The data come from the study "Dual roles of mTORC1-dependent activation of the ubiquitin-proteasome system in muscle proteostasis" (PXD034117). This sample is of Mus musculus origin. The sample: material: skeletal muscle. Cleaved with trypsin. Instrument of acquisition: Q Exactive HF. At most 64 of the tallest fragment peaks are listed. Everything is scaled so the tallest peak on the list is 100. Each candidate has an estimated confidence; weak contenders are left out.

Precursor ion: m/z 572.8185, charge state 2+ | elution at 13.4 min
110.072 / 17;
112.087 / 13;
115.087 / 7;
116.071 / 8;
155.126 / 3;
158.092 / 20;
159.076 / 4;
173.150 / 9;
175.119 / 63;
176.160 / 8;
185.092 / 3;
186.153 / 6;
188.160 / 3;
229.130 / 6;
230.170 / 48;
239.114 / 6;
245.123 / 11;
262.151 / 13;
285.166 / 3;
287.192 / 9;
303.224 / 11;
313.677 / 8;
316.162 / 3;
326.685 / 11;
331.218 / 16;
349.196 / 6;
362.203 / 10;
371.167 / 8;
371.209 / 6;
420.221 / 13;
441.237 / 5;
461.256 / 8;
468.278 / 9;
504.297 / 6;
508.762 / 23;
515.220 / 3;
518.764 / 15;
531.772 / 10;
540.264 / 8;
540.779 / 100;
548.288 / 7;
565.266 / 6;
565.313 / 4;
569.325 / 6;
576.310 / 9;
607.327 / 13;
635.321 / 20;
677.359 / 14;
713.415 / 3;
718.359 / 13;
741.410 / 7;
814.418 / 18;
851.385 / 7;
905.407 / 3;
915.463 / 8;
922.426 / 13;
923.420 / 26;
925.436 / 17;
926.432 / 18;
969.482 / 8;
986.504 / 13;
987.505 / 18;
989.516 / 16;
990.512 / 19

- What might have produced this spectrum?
  (+229.16)-THTTAASAR
Assignment confidence: 99%

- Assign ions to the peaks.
  175.119 y1
576.310 y6
677.359 y7
814.418 y8
331.218 b1
468.278 b2
569.325 b3
741.410 b5
371.209 b5++
158.092 y1-NH3
229.130 y2-NH3
316.162 y3-NH3
326.685 b4-H2O++
362.203 b5-H2O++
441.237 b7-H2O++
303.224 a1
713.415 a5
110.072 H immonium
112.087 R-NH3 immonium
230.170 intact tag

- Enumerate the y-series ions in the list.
  y1, y6, y7 and y8.

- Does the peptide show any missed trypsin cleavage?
  The peptide contains none.